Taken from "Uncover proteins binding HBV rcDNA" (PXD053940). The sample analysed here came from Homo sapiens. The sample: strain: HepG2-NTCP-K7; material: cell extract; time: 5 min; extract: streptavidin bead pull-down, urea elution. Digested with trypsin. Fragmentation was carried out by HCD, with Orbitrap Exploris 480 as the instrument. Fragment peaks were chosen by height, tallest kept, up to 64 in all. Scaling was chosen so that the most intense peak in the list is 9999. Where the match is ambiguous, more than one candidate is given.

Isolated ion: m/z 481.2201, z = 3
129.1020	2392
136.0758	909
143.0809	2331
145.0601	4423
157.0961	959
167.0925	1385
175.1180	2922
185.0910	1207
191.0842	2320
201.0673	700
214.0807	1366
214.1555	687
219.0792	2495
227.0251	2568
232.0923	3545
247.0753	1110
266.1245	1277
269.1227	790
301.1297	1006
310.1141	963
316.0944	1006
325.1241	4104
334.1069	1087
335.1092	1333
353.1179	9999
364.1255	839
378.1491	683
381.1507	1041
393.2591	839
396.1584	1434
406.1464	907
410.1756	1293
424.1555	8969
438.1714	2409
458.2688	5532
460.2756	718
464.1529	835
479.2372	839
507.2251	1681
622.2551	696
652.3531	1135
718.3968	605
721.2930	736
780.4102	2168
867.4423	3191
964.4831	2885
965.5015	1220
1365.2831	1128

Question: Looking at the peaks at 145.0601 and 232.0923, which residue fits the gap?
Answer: The peaks are 87.0322 apart, matching serine (S) with residue mass 87.0320.

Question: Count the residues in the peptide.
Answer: It has 14 residues.

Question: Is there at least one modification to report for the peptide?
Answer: Yes. To be listed: carbamidomethylation on H10.

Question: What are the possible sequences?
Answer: SGSMDPSGAH[+57.0215]PSVR (confidence 90%)

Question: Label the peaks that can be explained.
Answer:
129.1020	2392 ?
136.0758	909 ?
143.0809	2331 ?
145.0601	4423 b2
157.0961	959 ?
167.0925	1385 ?
175.1180	2922 y1
185.0910	1207 ?
191.0842	2320 ?
201.0673	700 ?
214.0807	1366 b3-H2O
214.1555	687 ?
219.0792	2495 ?
227.0251	2568 ?
232.0923	3545 b3
247.0753	1110 ?
266.1245	1277 ?
269.1227	790 ?
301.1297	1006 ?
310.1141	963 ?
316.0944	1006 internal-SMD-H2O
325.1241	4104 ?
334.1069	1087 internal-SMD
335.1092	1333 ?
353.1179	9999 ?
364.1255	839 ?
378.1491	683 ?
381.1507	1041 ?
393.2591	839 ?
396.1584	1434 ?
406.1464	907 ?
410.1756	1293 internal-SGAH[+57.0215]
424.1555	8969 ?
438.1714	2409 ?
458.2688	5532 y4
460.2756	718 ?
464.1529	835 ?
479.2372	839 ?
507.2251	1681 ?
622.2551	696 ?
652.3531	1135 y5
718.3968	605 ?
721.2930	736 ?
780.4102	2168 y7
867.4423	3191 y8
964.4831	2885 y9
965.5015	1220 ?
1365.2831	1128 ?

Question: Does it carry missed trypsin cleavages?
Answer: No missed cleavages.

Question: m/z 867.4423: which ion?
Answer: The annotation at m/z 867.4423 is y8, which stands for the last 8 residues (SGAHPSVR), charge 1+.

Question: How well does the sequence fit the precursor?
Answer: The m/z should be 481.2211 in theory, so the error is -2.2 ppm.

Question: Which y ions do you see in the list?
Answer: y1, y4, y5, y7, y8 and y9.